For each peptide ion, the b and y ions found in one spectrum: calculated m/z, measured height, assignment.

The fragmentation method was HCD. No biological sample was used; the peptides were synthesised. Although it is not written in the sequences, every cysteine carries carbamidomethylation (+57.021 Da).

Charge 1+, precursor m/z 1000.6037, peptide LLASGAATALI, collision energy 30
227.175 [38] <b2>
245.186 [17] <y2>
298.213 [46] <b3>
385.245 [13] <b4>
442.266 [31] <b5>
513.303 [94] <b6>
584.340 [73] <b7>
685.388 [94] <b8>
756.425 [100] <b9>
869.509 [29] <b10>

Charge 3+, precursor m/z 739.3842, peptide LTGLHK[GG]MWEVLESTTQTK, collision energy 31
147.113 [14] <y1>
215.139 [29] <b2>
248.160 [10] <y2>
272.160 [5] <b3>
376.219 [7] <y3>
454.240 [4] <y8^2>
477.267 [17] <y4>
522.303 [6] <b5>
541.284 [9] <b8^2>
568.296 [31] <y10^2>
578.314 [14] <y5>
605.805 [44] <b9^2>
655.340 [52] <b10^2>
665.346 [70] <y6>
711.882 [11] <b11^2>
764.441 [11] <b6>
794.389 [100] <y7>
895.482 [12] <b7>
907.473 [97] <y8>
1001.507 [15] <y16^2>
1006.542 [40] <y9>
1052.031 [8] <y17^2>
1081.561 [15] <b8>
1135.584 [35] <y10>
1210.604 [18] <b9>
1309.672 [10] <b10>

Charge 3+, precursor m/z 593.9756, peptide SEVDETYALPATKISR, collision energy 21
217.082 [44] <b2>
316.150 [9] <b3>
386.737 [7] <y7^2>
431.177 [4] <b4>
443.279 [2] <y8^2>
478.798 [6] <y9^2>
560.220 [2] <b5>
560.330 [11] <y10^2>
610.854 [16] <y11^2>
661.268 [2] <b6>
675.375 [13] <y12^2>
732.888 [61] <y13^2>
772.468 [6] <y7>
782.422 [100] <y14^2>
846.944 [1] <y15^2>
895.368 [1] <b8>

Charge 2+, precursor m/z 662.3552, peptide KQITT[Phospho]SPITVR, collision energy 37
175.119 [52] <y1>
257.161 [43] <b2>
274.187 [12] <y2>
370.245 [45] <b3>
375.235 [17] <y3>
471.293 [8] <b4>
585.372 [90] <y5>
672.404 [100] <y6>
1067.550 [10] <y9>

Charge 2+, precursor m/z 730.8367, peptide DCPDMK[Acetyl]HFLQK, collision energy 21
147.113 [6] <y1>
275.171 [5] <y2>
276.065 [19] <b2>
388.255 [2] <y3>
487.268 [2] <y7^2>
488.145 [2] <b4>
535.324 [6] <y4>
593.308 [100] <y9^2>
619.185 [1] <b5>
657.784 [4] <b10^2>
672.383 [9] <y5>
673.323 [66] <y10^2>
789.291 [2] <b6>
842.488 [7] <y6>
926.349 [2] <b7>
973.529 [7] <y7>
1073.418 [5] <b8>
1088.556 [2] <y8>
1185.609 [28] <y9>
1314.561 [7] <b10>

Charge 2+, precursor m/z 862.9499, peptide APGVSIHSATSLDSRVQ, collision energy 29
147.076 [19] <y1>
169.097 [8] <b2>
226.119 [15] <b3>
325.187 [23] <b4>
412.219 [15] <b5>
489.278 [100] <y4>
525.303 [12] <b6>
600.802 [31] <y11^2>
604.305 [12] <y5>
657.344 [8] <y12^2>
662.362 [31] <b7>
700.860 [15] <y13^2>
717.389 [8] <y6>
740.381 [12] <b15^2>
749.394 [15] <b8>
750.394 [12] <y14^2>
778.905 [31] <y15^2>
789.915 [12] <b16^2>
804.421 [19] <y7>
820.431 [12] <b9>
827.431 [35] <y16^2>
905.469 [23] <y8>
921.479 [4] <b10>
976.506 [35] <y9>
1063.538 [69] <y10>
1200.597 [81] <y11>
1236.622 [27] <b13>
1313.681 [15] <y12>
1400.713 [27] <y13>
1556.803 [12] <y15>

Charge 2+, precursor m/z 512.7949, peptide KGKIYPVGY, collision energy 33
182.081 [84] <y1>
186.124 [4] <b2>
239.103 [100] <y2>
295.687 [2] <b5^2>
314.219 [10] <b3>
338.171 [6] <y3>
344.213 [29] <b6^2>
393.747 [27] <b7^2>
422.258 [8] <b8^2>
427.303 [8] <b4>
435.224 [34] <y4>
590.366 [50] <b5>
598.287 [13] <y5>
687.419 [8] <b6>
786.487 [60] <b7>
839.466 [1] <y7>
843.509 [20] <b8>
896.488 [12] <y8>